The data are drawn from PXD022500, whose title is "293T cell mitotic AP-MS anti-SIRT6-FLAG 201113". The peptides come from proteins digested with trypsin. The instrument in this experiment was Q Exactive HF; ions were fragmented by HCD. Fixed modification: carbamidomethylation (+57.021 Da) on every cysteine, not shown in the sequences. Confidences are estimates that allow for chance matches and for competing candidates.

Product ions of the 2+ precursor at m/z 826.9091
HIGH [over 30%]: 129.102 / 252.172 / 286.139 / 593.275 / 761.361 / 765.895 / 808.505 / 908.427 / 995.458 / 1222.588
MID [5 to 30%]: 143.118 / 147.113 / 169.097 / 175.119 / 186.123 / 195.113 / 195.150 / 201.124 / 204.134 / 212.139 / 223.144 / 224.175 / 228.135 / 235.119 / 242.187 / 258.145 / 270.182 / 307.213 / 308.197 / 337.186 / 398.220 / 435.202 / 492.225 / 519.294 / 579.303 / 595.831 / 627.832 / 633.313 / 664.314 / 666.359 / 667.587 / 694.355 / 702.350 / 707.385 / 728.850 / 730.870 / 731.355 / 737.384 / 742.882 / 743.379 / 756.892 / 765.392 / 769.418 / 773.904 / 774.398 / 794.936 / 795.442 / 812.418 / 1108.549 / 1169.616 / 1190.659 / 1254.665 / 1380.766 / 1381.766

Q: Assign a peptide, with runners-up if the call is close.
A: {"(ac)-M(ox)KLNISFPATGCQK": "98%"}

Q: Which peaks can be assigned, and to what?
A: 129.102 -> y1-H2O, 147.113 -> y1, 258.145 -> y2-NH3, 435.202 -> y3, 492.225 -> y4, 593.275 -> y5, 664.314 -> y6, 761.361 -> y7, 908.427 -> y8, 995.458 -> y9, 1108.549 -> y10, 1222.588 -> y11

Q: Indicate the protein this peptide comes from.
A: Small ribosomal subunit protein eS6 (RPS6, P62753), residues 1 to 14.

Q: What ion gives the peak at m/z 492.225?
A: The peak at m/z 492.225 is the ion y4, which here means the last 4 residues (GCQK), charge 1+.

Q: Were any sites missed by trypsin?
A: Total missed: 1 (after K2).

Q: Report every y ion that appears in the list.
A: y1, y3, y4, y5, y6, y7, y8, y9, y10 and y11.